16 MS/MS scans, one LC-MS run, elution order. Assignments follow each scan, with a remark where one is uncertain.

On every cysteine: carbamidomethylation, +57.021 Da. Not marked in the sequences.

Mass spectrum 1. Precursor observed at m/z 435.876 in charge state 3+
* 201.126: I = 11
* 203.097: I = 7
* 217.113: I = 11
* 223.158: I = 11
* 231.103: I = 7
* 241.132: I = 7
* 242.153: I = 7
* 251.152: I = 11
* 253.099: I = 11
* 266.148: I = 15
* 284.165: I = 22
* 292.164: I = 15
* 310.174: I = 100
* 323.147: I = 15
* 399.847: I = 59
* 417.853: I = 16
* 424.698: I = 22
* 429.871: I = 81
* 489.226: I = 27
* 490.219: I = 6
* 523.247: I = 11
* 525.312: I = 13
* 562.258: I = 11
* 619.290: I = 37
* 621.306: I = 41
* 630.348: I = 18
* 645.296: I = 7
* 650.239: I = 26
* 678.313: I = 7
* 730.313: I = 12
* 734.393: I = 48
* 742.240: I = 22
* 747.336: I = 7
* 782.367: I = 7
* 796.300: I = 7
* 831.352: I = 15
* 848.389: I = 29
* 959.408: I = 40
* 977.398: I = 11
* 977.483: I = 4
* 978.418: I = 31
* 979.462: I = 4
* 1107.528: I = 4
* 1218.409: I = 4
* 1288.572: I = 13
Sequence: QSIETQGHDYK
Probability: 99%
Alternative assignments: nothing close
Formula: C55H84N16O21; Order not shown by the fragments: Q1-I3, H8-D9, Y10-K11
Annotated peaks: y2-H2O 292.164; y2 310.174; internal QGH 323.147; y7 2+ 424.698; prec-H2O 3+ 429.871; y8 2+ 489.226; b9-NH3 2+ 490.219; y4 562.258; y5 619.290; y6-NH3 730.313; y6 747.336; y7-NH3 831.352; y7 848.389; y8-H2O 959.408; b9-H2O 978.418

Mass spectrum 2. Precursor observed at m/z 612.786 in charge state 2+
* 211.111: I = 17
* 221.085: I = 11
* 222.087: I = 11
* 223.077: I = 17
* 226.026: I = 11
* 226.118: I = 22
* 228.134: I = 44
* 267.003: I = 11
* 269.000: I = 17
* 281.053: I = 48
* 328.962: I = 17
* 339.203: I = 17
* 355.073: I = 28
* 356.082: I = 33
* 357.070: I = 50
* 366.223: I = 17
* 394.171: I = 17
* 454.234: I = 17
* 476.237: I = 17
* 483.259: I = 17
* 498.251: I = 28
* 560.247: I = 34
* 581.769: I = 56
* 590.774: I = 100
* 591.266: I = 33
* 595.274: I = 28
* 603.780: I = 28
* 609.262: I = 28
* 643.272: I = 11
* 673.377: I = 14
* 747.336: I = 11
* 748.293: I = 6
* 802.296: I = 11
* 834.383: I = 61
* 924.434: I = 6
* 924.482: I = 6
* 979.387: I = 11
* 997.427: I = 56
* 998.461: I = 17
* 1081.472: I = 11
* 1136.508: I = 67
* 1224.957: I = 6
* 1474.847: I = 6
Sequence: VQYPQSQSCK
Probability: 90%
Alternative assignments: nothing close
Formula: C51H81N15O18S; Order not shown by the fragments: V1-Q2, P4-Q5, S6-Q7, S8-K10
Annotated peaks: b2-NH3 211.111; b2 228.134; y3 394.171; y5-H2O 591.266; prec-H2O 2+ 603.780; y5 609.262; y7 834.383; y8 997.427

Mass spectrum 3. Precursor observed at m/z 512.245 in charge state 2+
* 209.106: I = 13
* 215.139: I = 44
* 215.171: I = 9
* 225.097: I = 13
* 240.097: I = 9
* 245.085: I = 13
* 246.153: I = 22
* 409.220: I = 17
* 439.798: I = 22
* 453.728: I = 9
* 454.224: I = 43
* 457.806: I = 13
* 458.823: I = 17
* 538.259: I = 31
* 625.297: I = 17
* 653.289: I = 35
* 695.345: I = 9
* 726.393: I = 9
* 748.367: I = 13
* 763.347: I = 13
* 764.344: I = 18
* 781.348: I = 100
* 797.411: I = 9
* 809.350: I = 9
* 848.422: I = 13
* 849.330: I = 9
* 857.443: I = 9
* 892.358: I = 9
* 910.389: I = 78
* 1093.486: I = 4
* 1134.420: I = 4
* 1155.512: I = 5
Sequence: LEQDEYAR
Probability: 90%
Alternative assignments: nothing close
Formula: C43H66N12O17; Order not shown by the fragments: A7-R8
Annotated peaks: a2 215.139; y2 246.153; y3 409.220; y4 538.259; y5 653.289; y6-H2O 763.347; y6 781.348; y7 910.389

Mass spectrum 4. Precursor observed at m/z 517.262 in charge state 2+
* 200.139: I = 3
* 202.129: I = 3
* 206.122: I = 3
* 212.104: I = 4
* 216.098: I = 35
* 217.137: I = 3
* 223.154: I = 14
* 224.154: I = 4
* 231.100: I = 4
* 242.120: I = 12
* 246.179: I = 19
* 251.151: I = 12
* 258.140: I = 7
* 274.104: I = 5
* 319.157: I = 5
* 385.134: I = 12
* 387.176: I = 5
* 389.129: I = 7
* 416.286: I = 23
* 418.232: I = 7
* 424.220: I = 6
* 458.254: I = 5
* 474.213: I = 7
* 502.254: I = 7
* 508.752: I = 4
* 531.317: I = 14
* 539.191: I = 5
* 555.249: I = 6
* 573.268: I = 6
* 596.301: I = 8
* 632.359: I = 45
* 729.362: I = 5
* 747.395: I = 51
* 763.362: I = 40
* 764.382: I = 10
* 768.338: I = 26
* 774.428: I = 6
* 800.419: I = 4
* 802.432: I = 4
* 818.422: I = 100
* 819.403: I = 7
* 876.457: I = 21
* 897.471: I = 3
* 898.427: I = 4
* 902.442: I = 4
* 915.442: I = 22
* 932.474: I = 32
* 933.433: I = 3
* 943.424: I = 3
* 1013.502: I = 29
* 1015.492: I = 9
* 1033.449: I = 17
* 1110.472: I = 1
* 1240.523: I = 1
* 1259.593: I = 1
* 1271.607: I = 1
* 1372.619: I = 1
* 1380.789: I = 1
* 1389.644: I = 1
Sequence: TNADTDGLVK
Probability: 99%
Alternative assignments: nothing close
Formula: C42H72N12O18; Order not shown by the fragments: G7-L8, V9-K10
Annotated peaks: b2 216.098; y2 246.179; internal TDG 274.104; b4-NH3 385.134; internal DTDG 389.129; y4 416.286; prec-NH3 2+ 508.752; y5 531.317; y6 632.359; y7 747.395; y8-H2O 800.419; y8 818.422; y9-NH3 915.442; y9 932.474

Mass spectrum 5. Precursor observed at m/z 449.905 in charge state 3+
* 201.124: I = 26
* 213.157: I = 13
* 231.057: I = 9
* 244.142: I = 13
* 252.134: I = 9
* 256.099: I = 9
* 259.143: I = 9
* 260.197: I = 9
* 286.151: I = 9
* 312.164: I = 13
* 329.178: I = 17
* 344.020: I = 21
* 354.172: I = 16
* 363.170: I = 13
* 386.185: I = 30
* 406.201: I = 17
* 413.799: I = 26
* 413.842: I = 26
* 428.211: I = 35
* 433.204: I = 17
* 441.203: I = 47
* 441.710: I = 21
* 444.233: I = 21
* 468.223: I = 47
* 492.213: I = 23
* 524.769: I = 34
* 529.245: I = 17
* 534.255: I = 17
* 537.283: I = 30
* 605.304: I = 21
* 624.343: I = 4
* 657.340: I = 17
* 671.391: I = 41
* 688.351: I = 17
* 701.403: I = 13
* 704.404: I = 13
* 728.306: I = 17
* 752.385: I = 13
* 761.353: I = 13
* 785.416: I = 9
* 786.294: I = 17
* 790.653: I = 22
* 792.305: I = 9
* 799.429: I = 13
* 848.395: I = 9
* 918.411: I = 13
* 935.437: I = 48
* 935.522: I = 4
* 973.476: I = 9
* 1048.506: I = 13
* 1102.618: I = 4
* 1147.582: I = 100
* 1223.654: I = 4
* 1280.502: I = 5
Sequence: TVVLSSSHAYQR
Probability: 90%
Alternative assignments: nothing close
Formula: C58H94N18O19; Order not shown by the fragments: T1-V2, S6-H8, A9-R12
Annotated peaks: b2 201.124; y2-NH3 286.151; internal AYQ 363.170; prec-NH3 3+ 444.233; y8 2+ 468.223; y9 2+ 524.769; y4 537.283; y7 848.395; y8-NH3 918.411; y8 935.437; y9 1048.506; y10 1147.582

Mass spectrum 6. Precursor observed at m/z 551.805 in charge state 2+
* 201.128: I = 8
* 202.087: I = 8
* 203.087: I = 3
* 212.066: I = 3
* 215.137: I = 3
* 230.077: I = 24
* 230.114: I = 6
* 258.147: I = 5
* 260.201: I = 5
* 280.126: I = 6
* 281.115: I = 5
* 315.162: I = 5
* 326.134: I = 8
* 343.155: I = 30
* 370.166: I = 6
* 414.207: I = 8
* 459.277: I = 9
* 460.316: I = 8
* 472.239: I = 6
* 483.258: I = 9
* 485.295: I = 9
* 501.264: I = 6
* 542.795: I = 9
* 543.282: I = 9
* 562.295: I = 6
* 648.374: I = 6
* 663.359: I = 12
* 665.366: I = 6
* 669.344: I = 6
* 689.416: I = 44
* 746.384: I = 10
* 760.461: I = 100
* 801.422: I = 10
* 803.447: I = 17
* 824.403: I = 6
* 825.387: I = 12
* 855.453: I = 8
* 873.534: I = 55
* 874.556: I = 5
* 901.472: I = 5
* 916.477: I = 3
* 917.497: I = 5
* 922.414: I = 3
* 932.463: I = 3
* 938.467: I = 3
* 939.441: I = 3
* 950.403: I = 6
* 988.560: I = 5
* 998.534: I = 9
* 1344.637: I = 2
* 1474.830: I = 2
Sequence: NDLATQSLIK
Probability: 99%
Alternative assignments: nothing close
Formula: C47H83N13O17; Order not shown by the fragments: T5-Q6, S7-L8, I9-K10
Annotated peaks: b2-H2O 212.066; b2 230.077; internal TQ 230.114; y2 260.201; a3 315.162; b3-NH3 326.134; b3 343.155; y4 460.316; prec-H2O 2+ 542.795; y6 689.416; y7 760.461; y8 873.534; y9 988.560

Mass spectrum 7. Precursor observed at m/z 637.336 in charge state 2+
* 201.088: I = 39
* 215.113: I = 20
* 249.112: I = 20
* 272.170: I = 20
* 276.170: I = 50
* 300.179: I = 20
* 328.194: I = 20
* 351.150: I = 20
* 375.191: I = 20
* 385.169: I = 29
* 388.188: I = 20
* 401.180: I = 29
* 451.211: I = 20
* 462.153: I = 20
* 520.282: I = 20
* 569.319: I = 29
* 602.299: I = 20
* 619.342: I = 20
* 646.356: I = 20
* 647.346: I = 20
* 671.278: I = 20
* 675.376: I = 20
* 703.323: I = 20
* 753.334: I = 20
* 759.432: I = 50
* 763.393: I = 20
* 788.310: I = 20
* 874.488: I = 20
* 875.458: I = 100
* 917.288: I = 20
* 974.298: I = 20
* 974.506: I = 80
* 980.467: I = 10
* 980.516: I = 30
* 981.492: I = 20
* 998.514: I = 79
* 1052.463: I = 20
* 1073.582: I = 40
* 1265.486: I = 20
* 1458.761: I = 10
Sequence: EAVVDLQIDGSK
Probability: 90%
Alternative assignments: nothing close
Formula: C54H92N14O21; Order not shown by the fragments: E1-A2, D5-L6, Q7-K12
Annotated peaks: b2 201.088; y4-H2O 388.188; y6 647.346; y8 875.458; y9 974.506; y10 1073.582

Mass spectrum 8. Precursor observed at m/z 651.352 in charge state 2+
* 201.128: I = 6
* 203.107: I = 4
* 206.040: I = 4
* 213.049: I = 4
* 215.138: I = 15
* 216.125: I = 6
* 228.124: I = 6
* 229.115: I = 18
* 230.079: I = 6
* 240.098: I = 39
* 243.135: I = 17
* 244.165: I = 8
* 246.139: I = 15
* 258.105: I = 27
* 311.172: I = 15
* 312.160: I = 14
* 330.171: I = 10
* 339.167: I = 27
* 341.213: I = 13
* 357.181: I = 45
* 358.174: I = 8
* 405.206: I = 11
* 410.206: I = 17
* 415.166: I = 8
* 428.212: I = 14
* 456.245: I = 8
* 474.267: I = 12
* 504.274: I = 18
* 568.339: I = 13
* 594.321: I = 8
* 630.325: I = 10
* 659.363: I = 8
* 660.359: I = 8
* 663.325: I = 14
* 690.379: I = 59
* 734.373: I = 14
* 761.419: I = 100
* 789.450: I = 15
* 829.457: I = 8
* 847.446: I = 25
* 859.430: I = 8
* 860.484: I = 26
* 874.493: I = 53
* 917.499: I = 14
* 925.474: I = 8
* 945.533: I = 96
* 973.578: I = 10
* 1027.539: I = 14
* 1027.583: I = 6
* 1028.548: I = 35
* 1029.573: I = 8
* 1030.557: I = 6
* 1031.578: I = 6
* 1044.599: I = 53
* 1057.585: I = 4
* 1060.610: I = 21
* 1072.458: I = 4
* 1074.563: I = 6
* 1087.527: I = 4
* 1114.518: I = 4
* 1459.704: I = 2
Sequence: EQVALASVVTER
Probability: 99%
Alternative assignments: nothing close
Formula: C55H96N16O20; Order not shown by the fragments: E1-Q2, S7-V8, T10-R12
Annotated peaks: b2-H2O 240.098; b2 258.105; b3-H2O 339.167; b3 357.181; y3 405.206; b4-H2O 410.206; b4 428.212; y4 504.274; b6-H2O 594.321; y6 690.379; y7 761.419; y8 874.493; y9 945.533; y10-NH3 1027.583; y10 1044.599

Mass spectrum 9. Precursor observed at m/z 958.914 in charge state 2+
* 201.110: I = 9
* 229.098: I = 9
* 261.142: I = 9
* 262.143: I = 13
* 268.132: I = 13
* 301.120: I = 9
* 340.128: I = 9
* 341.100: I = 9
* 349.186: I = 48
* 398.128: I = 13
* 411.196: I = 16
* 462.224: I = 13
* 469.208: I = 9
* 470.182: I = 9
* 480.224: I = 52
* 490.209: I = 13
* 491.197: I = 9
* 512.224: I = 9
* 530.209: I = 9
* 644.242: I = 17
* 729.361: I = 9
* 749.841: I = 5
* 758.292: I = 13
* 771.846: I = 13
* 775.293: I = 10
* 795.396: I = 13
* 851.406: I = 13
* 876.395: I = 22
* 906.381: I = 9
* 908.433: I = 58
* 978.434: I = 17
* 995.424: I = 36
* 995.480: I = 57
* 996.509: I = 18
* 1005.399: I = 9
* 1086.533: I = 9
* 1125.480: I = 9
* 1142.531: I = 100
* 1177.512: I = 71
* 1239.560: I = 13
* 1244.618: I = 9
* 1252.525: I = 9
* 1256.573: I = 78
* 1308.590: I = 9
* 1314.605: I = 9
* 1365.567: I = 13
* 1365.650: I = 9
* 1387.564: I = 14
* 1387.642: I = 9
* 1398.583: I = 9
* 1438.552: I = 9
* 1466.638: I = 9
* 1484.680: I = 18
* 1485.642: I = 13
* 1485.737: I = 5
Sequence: SSSGGGPMNFSGGSNIMSSR
Probability: 90%
Alternative assignments: nothing close
Formula: C75H121N25O30S2; Order not shown by the fragments: S1-G6, P7-M8, F10-S11, G13-I16, S18-R20
Annotated peaks: b4-H2O 301.120; y3 349.186; y4 480.224; b9-NH3 758.292; b9 775.293; y8 851.406; y19-H2O 2+ 906.381; y9 908.433; y10-NH3 978.434; y11-NH3 1125.480; y11 1142.531; y12-NH3 1239.560; y12 1256.573; y14-H2O 1466.638; y14 1484.680

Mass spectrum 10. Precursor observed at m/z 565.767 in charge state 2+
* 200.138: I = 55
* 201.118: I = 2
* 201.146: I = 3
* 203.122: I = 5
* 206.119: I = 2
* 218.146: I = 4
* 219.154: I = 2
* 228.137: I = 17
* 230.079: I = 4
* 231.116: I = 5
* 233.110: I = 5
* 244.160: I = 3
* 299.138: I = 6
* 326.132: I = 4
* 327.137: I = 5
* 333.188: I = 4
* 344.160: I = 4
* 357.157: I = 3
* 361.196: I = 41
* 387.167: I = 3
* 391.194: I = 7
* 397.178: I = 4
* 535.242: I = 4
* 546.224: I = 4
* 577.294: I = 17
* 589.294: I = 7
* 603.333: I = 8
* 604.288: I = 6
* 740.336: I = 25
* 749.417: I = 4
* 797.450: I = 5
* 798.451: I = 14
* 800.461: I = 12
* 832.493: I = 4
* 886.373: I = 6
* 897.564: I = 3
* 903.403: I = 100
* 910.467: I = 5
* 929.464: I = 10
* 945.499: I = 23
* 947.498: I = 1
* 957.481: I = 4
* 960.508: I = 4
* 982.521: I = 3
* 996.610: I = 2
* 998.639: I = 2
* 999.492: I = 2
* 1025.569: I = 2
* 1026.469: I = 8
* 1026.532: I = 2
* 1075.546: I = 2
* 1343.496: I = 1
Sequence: NIYYTDWR
Probability: 70%
Alternative assignments: something else (confidence 30%)
Annotated peaks: a2 200.138; b2 228.137; internal YY-CO 299.138; internal YY 327.137; y2 361.196; b3 391.194; y5 740.336; y6-NH3 886.373; y6 903.403

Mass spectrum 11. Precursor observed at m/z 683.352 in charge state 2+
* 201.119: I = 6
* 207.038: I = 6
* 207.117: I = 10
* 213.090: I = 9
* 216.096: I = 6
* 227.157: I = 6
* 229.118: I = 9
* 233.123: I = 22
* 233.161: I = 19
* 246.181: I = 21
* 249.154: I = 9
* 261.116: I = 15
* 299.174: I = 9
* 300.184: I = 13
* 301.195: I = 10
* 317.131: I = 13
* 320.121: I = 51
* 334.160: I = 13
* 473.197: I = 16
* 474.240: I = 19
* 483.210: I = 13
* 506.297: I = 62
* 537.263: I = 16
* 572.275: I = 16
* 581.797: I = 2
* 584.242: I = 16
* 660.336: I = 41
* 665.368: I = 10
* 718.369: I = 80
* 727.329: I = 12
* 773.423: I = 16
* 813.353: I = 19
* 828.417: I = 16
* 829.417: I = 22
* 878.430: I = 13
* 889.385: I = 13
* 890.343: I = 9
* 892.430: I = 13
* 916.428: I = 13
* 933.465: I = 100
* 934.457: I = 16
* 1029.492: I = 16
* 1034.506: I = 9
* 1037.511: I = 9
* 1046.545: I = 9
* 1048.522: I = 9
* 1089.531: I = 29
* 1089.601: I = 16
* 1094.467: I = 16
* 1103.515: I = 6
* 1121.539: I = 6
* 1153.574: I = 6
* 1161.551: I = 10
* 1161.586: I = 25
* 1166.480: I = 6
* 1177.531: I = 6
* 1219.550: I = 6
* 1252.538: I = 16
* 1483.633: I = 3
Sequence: YLGVCISVANNR
Probability: 90%
Alternative assignments: nothing close
Formula: C58H96N18O18S; Order not shown by the fragments: Y1-L2, G3-V4, S7-V8, A9-R12
Annotated peaks: y4 474.240; y6 660.336; y7 773.423; y8-NH3 916.428; y8 933.465; y10 1089.531

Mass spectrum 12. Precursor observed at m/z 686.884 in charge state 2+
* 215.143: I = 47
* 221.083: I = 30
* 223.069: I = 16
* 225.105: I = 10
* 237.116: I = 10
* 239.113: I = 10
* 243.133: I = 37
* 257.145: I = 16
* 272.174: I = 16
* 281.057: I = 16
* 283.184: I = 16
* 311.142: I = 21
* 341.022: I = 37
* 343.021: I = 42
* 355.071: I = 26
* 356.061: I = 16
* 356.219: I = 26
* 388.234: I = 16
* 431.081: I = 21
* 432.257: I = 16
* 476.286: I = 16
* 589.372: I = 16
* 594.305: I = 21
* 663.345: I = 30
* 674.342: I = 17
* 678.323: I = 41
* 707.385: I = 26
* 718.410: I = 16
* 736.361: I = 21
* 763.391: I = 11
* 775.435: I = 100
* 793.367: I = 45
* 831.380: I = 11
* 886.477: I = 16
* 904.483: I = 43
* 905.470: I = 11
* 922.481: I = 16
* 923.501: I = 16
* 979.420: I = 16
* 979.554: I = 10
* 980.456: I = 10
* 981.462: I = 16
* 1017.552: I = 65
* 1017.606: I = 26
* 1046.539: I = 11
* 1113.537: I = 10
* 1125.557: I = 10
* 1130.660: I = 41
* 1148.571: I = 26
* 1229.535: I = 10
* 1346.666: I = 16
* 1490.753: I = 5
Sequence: LEILEGELSTLR
Probability: 99%
Alternative assignments: nothing close
Formula: C60H105N15O21; Order not shown by the fragments: L1-E2, S9-R12
Annotated peaks: a2 215.143; b2 243.133; b3 356.219; y4 476.286; y5 589.372; y6 718.410; y7 775.435; y8-H2O 886.477; y8 904.483; y9 1017.552; y10 1130.660

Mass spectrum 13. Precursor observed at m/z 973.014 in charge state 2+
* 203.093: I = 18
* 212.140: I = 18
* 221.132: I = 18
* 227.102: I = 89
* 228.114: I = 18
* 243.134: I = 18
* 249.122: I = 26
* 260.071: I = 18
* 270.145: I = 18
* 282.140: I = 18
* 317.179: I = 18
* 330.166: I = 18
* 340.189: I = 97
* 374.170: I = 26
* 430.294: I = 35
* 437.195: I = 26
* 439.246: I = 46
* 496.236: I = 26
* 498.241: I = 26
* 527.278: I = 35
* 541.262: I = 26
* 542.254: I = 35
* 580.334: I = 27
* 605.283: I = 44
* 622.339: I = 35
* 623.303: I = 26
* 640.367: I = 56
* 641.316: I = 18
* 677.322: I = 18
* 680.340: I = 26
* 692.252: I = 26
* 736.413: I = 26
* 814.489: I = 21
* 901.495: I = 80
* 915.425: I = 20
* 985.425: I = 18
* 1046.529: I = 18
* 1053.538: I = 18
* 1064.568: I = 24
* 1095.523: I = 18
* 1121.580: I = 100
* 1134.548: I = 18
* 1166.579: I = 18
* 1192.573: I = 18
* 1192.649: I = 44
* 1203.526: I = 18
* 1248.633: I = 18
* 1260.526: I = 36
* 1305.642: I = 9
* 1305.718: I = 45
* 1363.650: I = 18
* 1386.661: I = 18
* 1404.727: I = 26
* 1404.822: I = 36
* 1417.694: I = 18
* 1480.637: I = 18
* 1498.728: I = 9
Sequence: SNPELVLAGYSPATDGLLK
Probability: 90%
Alternative assignments: nothing close
Formula: C87H141N21O29; Order not shown by the fragments: S1-L5, L7-A8, S11-D15, G16-K19
Annotated peaks: internal PAT 270.145; y4 430.294; b5 541.262; b6-NH3 623.303; y9 901.495; y10 1064.568; y11 1121.580; y13 1305.718; b15-NH3 1498.728

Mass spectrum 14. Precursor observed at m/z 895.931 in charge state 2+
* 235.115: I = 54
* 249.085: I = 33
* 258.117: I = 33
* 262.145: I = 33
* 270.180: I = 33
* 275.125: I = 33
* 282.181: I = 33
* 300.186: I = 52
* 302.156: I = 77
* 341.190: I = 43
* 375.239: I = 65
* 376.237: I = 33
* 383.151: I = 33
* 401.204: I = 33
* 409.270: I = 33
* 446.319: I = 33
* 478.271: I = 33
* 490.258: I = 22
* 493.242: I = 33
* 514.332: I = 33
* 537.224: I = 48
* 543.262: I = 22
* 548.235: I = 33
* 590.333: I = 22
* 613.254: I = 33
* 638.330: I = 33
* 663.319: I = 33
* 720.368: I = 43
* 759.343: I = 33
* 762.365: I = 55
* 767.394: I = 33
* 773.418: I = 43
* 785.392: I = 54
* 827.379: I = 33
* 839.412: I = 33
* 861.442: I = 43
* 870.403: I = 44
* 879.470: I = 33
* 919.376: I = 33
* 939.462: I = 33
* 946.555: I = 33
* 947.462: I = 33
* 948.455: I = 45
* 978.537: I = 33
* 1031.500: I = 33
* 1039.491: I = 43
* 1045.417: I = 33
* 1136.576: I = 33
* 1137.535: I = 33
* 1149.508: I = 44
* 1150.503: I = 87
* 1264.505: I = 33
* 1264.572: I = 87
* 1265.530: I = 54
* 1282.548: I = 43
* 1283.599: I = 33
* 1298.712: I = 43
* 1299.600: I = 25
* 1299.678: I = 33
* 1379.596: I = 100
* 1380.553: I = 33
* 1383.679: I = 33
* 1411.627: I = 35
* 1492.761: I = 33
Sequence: VLSLNDSDYFFDSLR
Probability: 90%
Alternative assignments: nothing close
Formula: C81H119N19O27; Order not shown by the fragments: V1-S3, L4-N5, S7-D8, Y9-F11, S13-R15
Annotated peaks: b3-H2O 282.181; b3 300.186; y3 375.239; y4 490.258; b8-NH3 827.379; y7 947.462; y9 1149.508; y10 1264.572; b11-H2O 1283.599

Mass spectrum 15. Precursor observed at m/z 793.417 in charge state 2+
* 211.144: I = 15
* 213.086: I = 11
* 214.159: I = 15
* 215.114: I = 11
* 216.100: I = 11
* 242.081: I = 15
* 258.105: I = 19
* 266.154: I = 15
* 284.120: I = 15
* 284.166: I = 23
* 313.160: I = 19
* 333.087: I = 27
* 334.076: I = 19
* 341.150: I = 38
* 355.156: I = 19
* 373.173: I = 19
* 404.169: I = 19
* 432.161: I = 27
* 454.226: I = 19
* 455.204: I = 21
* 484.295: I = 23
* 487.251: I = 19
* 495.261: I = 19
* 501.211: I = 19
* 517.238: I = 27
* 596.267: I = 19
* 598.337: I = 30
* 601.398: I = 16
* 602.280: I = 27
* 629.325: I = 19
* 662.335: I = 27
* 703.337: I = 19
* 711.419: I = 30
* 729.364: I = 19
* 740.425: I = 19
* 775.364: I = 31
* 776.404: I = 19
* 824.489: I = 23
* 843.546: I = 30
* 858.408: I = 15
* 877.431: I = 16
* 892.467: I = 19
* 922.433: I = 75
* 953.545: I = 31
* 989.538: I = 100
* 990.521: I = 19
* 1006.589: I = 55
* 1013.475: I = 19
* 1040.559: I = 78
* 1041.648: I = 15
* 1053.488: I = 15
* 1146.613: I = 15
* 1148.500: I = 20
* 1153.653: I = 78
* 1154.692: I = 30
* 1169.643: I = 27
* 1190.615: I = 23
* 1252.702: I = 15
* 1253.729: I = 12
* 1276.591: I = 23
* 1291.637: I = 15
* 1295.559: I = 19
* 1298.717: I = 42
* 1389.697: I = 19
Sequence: WTEYYELVTIIR
Probability: 90%
Alternative assignments: nothing close
Formula: C76H112N16O21; Order not shown by the fragments: W1-T2, E6-L7, V8-R12
Annotated peaks: y5 601.398; y7 843.546; y8 1006.589; y9 1169.643; y10 1298.717

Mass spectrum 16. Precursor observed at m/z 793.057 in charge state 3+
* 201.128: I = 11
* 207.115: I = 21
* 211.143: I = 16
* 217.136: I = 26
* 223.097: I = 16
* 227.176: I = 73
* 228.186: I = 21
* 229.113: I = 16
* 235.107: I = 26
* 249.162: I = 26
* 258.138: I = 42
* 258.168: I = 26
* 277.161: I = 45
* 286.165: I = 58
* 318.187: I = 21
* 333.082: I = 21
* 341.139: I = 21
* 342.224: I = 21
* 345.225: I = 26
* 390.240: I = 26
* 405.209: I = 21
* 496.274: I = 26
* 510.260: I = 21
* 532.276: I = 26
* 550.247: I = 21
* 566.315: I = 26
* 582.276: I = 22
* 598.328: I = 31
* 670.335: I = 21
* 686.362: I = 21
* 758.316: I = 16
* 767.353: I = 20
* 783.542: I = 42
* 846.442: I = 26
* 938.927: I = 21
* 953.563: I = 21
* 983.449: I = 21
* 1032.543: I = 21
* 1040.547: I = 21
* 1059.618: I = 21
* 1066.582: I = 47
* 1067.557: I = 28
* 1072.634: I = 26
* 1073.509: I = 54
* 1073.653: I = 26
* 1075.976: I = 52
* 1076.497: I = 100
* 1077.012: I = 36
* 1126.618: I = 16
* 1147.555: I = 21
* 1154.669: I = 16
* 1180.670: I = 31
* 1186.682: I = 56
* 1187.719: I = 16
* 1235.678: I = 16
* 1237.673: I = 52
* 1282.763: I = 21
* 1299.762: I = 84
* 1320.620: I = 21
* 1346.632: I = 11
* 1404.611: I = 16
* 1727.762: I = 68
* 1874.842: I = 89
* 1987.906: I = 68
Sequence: ILYLFYEDMVEDTGRELDR
Probability: 90%
Alternative assignments: nothing close
Formula: C106H161N25O35S; Order not shown by the fragments: Y6-D8, M9-D12, T13-R15, E16-R19
Annotated peaks: b2 227.176; b3 390.240; y4 532.276; y7 846.442; y17 2+ 1075.976; y11 1320.620; y14 1727.762; y15 1874.842; y16 1987.906

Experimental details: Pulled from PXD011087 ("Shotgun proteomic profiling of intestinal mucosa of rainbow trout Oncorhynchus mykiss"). The sample is from Oncorhynchus mykiss. Sample details: material: posterior intestinal mucosa; treatment: mock exposure (sterile tryptic soya broth); time: 3 days post exposure; extract: FASP tryptic digest. The enzyme used for digestion was trypsin. For these measurements the instrument was TripleTOF 5600.